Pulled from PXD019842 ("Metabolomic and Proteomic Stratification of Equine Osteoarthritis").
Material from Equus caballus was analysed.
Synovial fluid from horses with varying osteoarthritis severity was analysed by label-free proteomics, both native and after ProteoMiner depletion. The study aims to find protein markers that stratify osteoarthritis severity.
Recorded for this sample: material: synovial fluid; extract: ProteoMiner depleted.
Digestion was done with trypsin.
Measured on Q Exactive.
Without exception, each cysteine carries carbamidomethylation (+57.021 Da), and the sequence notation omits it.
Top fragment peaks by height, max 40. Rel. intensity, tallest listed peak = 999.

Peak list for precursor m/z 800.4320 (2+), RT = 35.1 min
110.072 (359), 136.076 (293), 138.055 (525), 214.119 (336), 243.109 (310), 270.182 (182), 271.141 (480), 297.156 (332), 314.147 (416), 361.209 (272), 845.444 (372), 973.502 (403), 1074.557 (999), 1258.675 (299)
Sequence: VNGAAITQGVQTTRPS [highly likely, 90%]
Calculated monoisotopic mass: 1598.8376 Da
Precursor mass error: +7.4 ppm
Cleavages seen: 6 of 15
Protein match: Immmunoglobulin lambda light chain variable region (IGL, A0A0A1E487)
Organism: Equus caballus
Neutral mass: 1598.849 Da
Order not shown by the fragments: V1-N2, A5-I6, G9-S16
Labelled peaks: 1074.557 y10 | 271.141 b3 | 314.147 NGAA internal | 973.502 y9 | 845.444 y8 | 214.119 b2 | 243.109 NGA internal | 1258.675 y12